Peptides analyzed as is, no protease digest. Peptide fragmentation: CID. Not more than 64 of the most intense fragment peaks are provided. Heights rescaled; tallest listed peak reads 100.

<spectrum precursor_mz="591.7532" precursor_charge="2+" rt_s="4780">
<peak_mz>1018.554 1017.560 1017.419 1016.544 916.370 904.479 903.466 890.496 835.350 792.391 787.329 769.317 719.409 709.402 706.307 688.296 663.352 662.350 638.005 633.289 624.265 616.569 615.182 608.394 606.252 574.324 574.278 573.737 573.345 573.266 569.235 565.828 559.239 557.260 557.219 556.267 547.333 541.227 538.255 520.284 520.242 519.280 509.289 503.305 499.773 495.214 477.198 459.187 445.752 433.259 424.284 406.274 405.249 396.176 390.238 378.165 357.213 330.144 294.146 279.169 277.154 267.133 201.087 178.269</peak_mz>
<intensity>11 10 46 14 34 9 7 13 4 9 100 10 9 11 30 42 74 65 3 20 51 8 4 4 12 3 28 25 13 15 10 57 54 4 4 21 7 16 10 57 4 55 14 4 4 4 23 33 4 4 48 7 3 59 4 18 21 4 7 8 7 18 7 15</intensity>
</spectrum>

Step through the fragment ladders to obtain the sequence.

Taking the precursor at m/z 591.7532 with its charge of 2+, we get a neutral mass of 1181.492 Da.

We read the y series from the C-terminus, starting from water plus a proton (19.018):
y2 267.133: +248.115 = a gap that could be F + T
y3 396.176: +129.043 = E
y4 559.239: +163.063 = Y
y5 706.307: +147.068 = F
y6 835.350: +129.043 = E
Spacing between the final y ion and MH+: 347.15 = an unassigned stretch

b series, read from the N-terminus, starting from a proton (1.007):
b? 477.198: +476.191 = an unassigned stretch
b? 624.265: +147.067 = F
b? 787.329: +163.064 = Y
b? 916.370: +129.041 = E
b? 1017.419: +101.049 = T
Delta mass, final b ion to full peptide (MH+ minus water): 147.07 = F

Reading, N- to C-terminus: [gap 347.15]EFYETF (unresolved stretches are given as masses).

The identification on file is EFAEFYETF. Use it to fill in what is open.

The gap of 347.15 is EFA, calculated 347.148.
Whole peptide: calculated 1181.492 Da, measured 1181.492.

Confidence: 0.99
Explained peaks: 267.133 [y2] | 396.176 [y3] | 559.239 [y4] | 706.307 [y5] | 835.350 [y6] | 477.198 [b4] | 624.265 [b5] | 787.329 [b6] | 916.370 [b7] | 1017.419 [b8] | 378.165 [y3-H2O] | 541.227 [y4-H2O] | 688.296 [y5-H2O] | 330.144 [b3-H2O] | 459.187 [b4-H2O] | 606.252 [b5-H2O] | 769.317 [b6-H2O] | 201.087 [internal-AE]
Another precursor seems to contribute: LYLEPQGTLF, 2+, precursor 590.82. Ions: 277.154 [b2] | 279.169 [y2] | 390.238 [b3] | 519.280 [b4] | 662.350 [y6] | 904.479 [y8]